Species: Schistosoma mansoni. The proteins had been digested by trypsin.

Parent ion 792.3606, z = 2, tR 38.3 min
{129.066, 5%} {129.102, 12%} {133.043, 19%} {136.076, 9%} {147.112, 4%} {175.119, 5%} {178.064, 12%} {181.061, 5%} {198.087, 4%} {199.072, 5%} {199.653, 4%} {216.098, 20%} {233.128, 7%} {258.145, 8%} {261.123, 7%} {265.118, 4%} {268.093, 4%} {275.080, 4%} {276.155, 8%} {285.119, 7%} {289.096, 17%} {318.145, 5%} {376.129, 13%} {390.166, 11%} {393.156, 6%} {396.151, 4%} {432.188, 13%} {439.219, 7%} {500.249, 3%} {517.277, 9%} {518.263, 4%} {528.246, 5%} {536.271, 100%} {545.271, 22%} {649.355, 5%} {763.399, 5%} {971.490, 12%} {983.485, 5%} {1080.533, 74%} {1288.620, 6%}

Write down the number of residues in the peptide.
Peptide length = 13 residues.

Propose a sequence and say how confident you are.
TNC[Carbamidomethyl]QPGYNIPYEK
Confidence: secure, 99%

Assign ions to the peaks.
| m/z | ion |
|---|---|
| 129.102 | y1-H2O+ |
| 133.043 | imm(C(cam)) |
| 136.076 | imm(Y) |
| 147.112 | y1+ |
| 198.087 | b2-H2O+ |
| 199.072 | b2-NH3+ |
| 216.098 | b2+ |
| 233.128 | int(PY-CO) |
| 258.145 | y2-H2O+ |
| 261.123 | int(PY) |
| 275.080 | int(NC[Carbamidomethyl]) |
| 276.155 | y2+ |
| 289.096 | int(C[Carbamidomethyl]Q) |
| 318.145 | int(PGY) |
| 376.129 | b3+ |
| 390.166 | int(PYE) |
| 432.188 | int(PGYN) |
| 439.219 | y3+ |
| 518.263 | y4-H2O+ |
| 536.271 | y4+ |
| 545.271 | int(PGYNI) |
| 649.355 | y5+ |
| 763.399 | y6+ |
| 983.485 | y8+ |
| 1080.533 | y9+ |

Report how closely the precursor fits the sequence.
Using the theoretical m/z of 792.3616, one obtains an error of -1.2 ppm.

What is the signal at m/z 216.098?
The signal at m/z 216.098 corresponds to b2+, namely the first 2 residues (TN), charge 1+.

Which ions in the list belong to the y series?
y1, y2, y3, y4, y5, y6, y8 and y9.